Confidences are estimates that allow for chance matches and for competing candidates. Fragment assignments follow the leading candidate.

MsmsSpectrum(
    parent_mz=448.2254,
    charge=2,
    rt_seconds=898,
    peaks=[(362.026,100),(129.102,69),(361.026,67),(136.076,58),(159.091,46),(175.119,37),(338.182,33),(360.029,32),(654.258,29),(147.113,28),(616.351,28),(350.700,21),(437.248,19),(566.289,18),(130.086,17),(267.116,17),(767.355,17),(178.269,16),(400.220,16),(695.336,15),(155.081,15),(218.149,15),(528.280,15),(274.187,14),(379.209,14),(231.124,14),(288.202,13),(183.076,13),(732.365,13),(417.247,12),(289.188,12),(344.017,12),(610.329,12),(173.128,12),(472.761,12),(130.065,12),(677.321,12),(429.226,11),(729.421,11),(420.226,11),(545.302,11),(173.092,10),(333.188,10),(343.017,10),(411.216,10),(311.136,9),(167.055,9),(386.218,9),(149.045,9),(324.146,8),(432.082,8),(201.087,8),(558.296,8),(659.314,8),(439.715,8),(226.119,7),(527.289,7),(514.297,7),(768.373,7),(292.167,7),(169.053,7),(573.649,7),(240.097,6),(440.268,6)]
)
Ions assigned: 175.119 (y1), 654.258 (y5), 767.355 (y6), 379.209 (y3), 439.715 (precursor-NH3++)
Candidate sequences:
- KIC(cam)DGFR (90%)
Chemical formula: C38H62N12O11S
Mass error: -2.1 ppm
Intensity explained: 9%
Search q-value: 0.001
Source protein: V-type proton ATPase 116 kDa subunit a 4 (Atp6v0a4, Q920R6)
Location: 237-243
Residues the ladder does not order: C3-D4, G5-F6
Probably co-isolated: YKHWLAQQAAK (3+, m/z 448.58): 147.113 (y1), 218.149 (y2), 289.188 (y3), 292.167 (b2), 417.247 (y4), 429.226 (b3), 545.302 (y5), 729.421 (y7)

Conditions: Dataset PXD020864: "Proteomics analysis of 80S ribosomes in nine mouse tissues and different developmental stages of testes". Sample origin: Mus musculus. Sample conditions: material: kidney; time: adult; extract: 80S ribosome (monosome) proteins. Proteins were cut into peptides with trypsin. The fragmentation method was HCD, and the measurements were made on Orbitrap Fusion Lumos.